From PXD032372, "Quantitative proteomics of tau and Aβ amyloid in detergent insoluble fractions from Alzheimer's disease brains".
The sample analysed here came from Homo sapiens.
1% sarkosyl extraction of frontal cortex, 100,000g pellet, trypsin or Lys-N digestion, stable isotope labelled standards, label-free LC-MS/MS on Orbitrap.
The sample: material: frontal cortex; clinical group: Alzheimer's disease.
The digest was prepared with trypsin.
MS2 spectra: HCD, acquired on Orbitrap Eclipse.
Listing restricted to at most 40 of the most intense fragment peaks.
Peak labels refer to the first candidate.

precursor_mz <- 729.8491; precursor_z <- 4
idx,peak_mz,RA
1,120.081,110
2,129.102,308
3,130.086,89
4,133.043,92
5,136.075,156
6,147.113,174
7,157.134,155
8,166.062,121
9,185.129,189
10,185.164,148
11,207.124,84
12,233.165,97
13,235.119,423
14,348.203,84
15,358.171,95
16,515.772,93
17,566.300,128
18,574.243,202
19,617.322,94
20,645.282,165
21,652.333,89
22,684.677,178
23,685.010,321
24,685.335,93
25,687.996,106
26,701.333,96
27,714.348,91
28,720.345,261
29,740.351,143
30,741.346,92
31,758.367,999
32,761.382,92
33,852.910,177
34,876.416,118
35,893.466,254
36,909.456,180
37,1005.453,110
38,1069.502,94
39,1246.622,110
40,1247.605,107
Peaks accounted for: no ion series assigned
Best match: no reliable match
Neutral mass: 2915.367 Da